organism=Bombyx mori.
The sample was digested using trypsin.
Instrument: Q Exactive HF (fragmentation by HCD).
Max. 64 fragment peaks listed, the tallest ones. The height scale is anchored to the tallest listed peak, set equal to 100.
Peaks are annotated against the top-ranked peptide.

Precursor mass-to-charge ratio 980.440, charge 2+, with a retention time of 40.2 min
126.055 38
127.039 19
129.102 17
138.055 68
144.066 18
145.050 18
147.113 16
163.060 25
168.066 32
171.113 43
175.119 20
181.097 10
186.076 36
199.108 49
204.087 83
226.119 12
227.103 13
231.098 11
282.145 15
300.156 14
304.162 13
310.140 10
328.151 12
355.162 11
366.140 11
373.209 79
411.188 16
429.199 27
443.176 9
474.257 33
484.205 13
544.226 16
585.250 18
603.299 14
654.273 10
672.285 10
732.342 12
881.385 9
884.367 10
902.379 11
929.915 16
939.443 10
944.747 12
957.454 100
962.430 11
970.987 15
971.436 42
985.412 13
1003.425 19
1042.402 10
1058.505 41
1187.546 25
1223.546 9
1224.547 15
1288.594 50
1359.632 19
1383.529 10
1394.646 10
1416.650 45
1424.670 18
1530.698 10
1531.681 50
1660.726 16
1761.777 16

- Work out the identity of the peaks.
  147.113: y1 +K; 373.209: y3 +PE; 474.257: y4 +T; 603.299: y5 +E; 732.342: y6 +E; 957.454: y8 +PQ; 1058.505: y9 +T; 1187.546: y10 +E; 1288.594: y11 +T; 1359.632: y12 +A; 1416.650: y13 +G; 1531.681: y14 +N[Deamidated]; 1660.726: y15 +E; 1761.777: y16 +T; 881.385: y16++; 929.915: y17++ +P; 199.108: b2 +TP; 300.156: b3 +T; 429.199: b4 +E; 544.226: b5 +N[Deamidated]; 672.285: b7 +GA; 902.379: b9 +TE; 1003.425: b10 +T; 129.102: y1-H2O; 939.443: y8-H2O; 181.097: b2-H2O; 282.145: b3-H2O; 411.188: b4-H2O; 654.273: b7-H2O; 884.367: b9-H2O; 985.412: b10-H2O; 171.113: a2; 971.436: precursor-H2O++; 226.119: PQ internal; 227.103: PE internal; 231.098: TE internal; 310.140: PTE-H2O internal; 328.151: PTE internal; 355.162: PQE internal; 443.176: PTEN[Deamidated] internal; 484.205: PQEE internal; 585.250: PQEET internal

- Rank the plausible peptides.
  TPTEN[Deamidated]GATETPQEETPEK, probability 99%